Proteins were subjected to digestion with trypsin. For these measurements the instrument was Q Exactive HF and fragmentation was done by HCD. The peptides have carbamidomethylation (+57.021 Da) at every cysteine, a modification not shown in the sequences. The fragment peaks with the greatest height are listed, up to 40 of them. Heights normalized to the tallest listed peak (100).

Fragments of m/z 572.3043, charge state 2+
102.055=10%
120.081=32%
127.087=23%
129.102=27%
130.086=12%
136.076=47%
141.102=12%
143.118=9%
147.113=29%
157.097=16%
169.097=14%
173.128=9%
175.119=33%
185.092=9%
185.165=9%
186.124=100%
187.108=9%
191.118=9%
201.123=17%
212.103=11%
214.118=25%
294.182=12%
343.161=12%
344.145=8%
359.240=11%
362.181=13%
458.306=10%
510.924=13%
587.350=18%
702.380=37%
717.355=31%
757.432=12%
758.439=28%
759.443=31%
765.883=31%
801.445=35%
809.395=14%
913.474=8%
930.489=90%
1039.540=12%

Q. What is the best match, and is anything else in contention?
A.
- NVEVDEVLAR, almost certain

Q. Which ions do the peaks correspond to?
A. 175.119 [y_1], 359.240 [y_3], 458.306 [y_4], 587.350 [y_5], 294.182 [y_5++], 702.380 [y_6], 801.445 [y_7], 930.489 [y_8], 214.118 [b_2], 343.161 [b_3], 186.124 [a_2], 344.145 [int. EVD], 102.055 [imm. E]

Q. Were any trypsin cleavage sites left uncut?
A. Zero missed sites.

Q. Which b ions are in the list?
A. b2 and b3.